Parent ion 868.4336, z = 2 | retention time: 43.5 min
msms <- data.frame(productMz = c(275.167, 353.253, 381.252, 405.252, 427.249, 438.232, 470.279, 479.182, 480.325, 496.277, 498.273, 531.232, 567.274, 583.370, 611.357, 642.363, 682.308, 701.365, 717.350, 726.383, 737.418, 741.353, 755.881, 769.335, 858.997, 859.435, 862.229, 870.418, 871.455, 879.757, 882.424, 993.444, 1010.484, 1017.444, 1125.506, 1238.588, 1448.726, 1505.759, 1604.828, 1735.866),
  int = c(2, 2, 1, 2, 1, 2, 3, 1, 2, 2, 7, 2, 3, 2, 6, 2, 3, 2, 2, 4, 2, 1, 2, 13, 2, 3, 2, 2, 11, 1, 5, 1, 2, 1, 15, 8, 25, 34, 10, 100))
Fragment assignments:
y3 +AGK 275.17
y4 +Y 438.23
y5 +E 567.27
y6 +D 682.31
y7 +S 769.34
y8 +L 882.42
y9 +Q 1010.48
y10 +D 1125.51
y11 +I 1238.59
y13 +PI 1448.73
y14 +G 1505.76
y15 +V 1604.83
b5 498.27
b6 +I 611.36
b7 +D 726.38
y9-NH3 993.44
a5 470.28
precursor-H2O(2+) 859.44
internal GPII 381.25
Interpretation: MVGPIIDQLSDEYAGK, probability 99%
Modified residues: none | Formula: C76H122N18O26S | Matched intensity: 50% | Bond coverage: 12 of 15 | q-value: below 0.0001 | Protein: Thioredoxin (SAMN05444388_101601, A0A1M5GWM8) | Protein positions: 35-50 | Residues the ladder does not order: P4-I5, A14-K16

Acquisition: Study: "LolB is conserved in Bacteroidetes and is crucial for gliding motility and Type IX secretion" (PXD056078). The sample originates from Flavobacterium johnsoniae. Digestion protease: trypsin. Measurements were performed with timsTOF Pro as the instrument.